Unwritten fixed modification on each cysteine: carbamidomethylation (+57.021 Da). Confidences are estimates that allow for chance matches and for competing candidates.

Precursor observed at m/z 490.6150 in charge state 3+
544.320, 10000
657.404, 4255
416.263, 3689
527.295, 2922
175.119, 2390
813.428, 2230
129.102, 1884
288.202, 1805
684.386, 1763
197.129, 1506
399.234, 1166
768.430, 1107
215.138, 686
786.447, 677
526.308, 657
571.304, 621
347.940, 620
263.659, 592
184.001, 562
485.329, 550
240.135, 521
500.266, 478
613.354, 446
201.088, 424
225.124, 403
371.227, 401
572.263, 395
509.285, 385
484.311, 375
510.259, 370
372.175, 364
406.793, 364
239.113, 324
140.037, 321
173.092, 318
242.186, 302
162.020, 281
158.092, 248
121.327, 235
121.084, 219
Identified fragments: [(175.119, "y1+"), (288.202, "y2+"), (416.263, "y3+"), (544.320, "y4+"), (657.404, "y5+"), (786.447, "y6+"), (242.186, "b2+"), (371.227, "b3+"), (484.311, "b4+"), (613.354, "b5+"), (684.386, "b6+"), (813.428, "b7+"), (158.092, "y1-NH3+"), (399.234, "y3-NH3+"), (526.308, "y4-H2O+"), (527.295, "y4-NH3+"), (768.430, "y6-H2O+"), (173.092, "EA-CO internal"), (201.088, "EA internal"), (372.175, "ELE internal")]
Suggested sequence: IKELEAEIQQLR (confidence 98%)
PTMs: none
Theoretical neutral mass: 1468.8249 Da
Error: -1.2 ppm
Source protein: Protein diaphanous homolog 2 (DIAPH2, O60879)
Organism: Homo sapiens
Neutral mass: 1468.823 Da

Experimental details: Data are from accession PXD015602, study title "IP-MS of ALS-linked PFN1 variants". Sample from Homo sapiens. Proteins were digested with trypsin. Precursors were fragmented using HCD; instrument: Q Exactive.